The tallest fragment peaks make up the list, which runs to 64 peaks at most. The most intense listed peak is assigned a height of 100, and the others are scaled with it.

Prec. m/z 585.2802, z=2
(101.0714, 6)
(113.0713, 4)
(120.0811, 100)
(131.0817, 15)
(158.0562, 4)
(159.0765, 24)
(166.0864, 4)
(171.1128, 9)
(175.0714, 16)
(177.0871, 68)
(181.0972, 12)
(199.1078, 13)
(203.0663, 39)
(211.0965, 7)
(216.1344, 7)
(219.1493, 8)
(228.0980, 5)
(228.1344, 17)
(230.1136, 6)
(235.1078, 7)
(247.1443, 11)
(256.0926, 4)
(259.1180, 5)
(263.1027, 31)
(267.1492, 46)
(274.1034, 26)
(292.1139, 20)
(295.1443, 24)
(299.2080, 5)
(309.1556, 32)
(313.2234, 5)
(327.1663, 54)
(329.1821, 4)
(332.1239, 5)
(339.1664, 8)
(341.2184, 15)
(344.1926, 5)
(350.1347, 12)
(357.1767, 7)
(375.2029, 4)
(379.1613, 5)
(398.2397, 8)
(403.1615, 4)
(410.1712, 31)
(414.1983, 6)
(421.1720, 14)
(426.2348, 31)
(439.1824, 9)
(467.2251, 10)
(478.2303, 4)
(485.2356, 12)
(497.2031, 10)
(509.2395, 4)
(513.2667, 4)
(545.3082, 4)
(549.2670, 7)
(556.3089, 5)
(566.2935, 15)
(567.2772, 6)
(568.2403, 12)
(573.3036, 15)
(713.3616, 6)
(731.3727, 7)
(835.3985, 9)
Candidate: ASPTQVFFDSA
Posterior probability: 99%
Modified residues: none | Error: +4.9 ppm | Explained intensity: 87% | Backbone bonds with an ion: 6 of 10 | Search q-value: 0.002 | From protein: ATP synthase F(1) complex subunit delta, mitochondrial (Atp5f1d, Q9D3D9) | Protein positions: 43-53 | Organism: Mus musculus | Order not shown by the fragments: A1-S2, P3-T4, V6-F7, S10-A11
Fragment assignments:
(101.0714, 6) [Q immonium]
(113.0713, 4) [unknown]
(120.0811, 100) [F immonium]
(131.0817, 15) [a2]
(158.0562, 4) [unknown]
(159.0765, 24) [b2]
(166.0864, 4) [unknown]
(171.1128, 9) [int PT-CO]
(175.0714, 16) [int DS-CO]
(177.0871, 68) [y2]
(181.0972, 12) [int PT-H2O]
(199.1078, 13) [int PT]
(203.0663, 39) [int DS]
(211.0965, 7) [unknown]
(216.1344, 7) [unknown]
(219.1493, 8) [int VF-CO]
(228.0980, 5) [unknown]
(228.1344, 17) [a3]
(230.1136, 6) [int TQ]
(235.1078, 7) [int FD-CO]
(247.1443, 11) [int VF]
(256.0926, 4) [unknown]
(259.1180, 5) [unknown]
(263.1027, 31) [int FD]
(267.1492, 46) [int FF-CO]
(274.1034, 26) [y3-H2O]
(292.1139, 20) [y3]
(295.1443, 24) [int FF]
(299.2080, 5) [unknown]
(309.1556, 32) [int PTQ-H2O]
(313.2234, 5) [unknown]
(327.1663, 54) [int PTQ]
(329.1821, 4) [a4]
(332.1239, 5) [int FDS-H2O]
(339.1664, 8) [b4-H2O]
(341.2184, 15) [unknown]
(344.1926, 5) [unknown]
(350.1347, 12) [int FDS]
(357.1767, 7) [b4]
(375.2029, 4) [int QVF]
(379.1613, 5) [unknown]
(398.2397, 8) [unknown]
(403.1615, 4) [unknown]
(410.1712, 31) [int FFD]
(414.1983, 6) [int SPTQ]
(421.1720, 14) [y4-H2O]
(426.2348, 31) [int PTQV]
(439.1824, 9) [y4]
(467.2251, 10) [b5-H2O]
(478.2303, 4) [unknown]
(485.2356, 12) [b5]
(497.2031, 10) [int FFDS]
(509.2395, 4) [int VFFD]
(513.2667, 4) [unknown]
(545.3082, 4) [unknown]
(549.2670, 7) [unknown]
(556.3089, 5) [unknown]
(566.2935, 15) [b6-H2O]
(567.2772, 6) [b6-NH3]
(568.2403, 12) [y5-H2O]
(573.3036, 15) [int PTQVF]
(713.3616, 6) [b7-H2O]
(731.3727, 7) [b7]
(835.3985, 9) [unknown]

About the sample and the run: The sample was prepared from Mus musculus. Enzyme field: none; sample not digested. Frag. method: HCD.